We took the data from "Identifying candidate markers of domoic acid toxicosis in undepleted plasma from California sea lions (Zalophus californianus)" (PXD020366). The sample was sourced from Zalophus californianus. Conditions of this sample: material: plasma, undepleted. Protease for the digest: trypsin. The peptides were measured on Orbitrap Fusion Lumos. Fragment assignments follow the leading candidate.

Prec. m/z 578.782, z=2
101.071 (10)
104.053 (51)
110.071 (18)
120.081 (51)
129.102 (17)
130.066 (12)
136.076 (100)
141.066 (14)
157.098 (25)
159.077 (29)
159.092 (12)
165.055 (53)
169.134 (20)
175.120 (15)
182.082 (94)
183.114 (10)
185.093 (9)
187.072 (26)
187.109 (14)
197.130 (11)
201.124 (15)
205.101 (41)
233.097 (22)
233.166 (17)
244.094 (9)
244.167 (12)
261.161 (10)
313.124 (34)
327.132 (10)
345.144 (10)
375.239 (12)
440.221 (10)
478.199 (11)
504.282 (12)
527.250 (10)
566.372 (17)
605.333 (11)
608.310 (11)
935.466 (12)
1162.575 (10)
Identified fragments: {"Imm-Y": 136.076, "y1": 182.082, "Imm-M": 104.053, "TM-28 internal": 205.101, "y2": 313.124, "a2": 159.077, "b2": 187.072, "TM internal": 233.097, "LS internal": 201.124, "SV internal": 187.109, "b4": 345.144, "b5-18": 440.221, "b4-18": 327.132, "LS-18 internal": 183.114, "b6-18": 527.250, "b3": 244.094}
Potential peptides:
* GEGTLSVVTMY | near certain, 99%
Modified residues: none
Chemical formula: C50H81N11O18S
Theoretical neutral mass: 1155.5482 Da
Explained intensity: 55%
Bonds covered: 5 of 10
Precursor neutral mass: 1155.549 Da
Residues the ladder does not order: G1-E2, L5-T9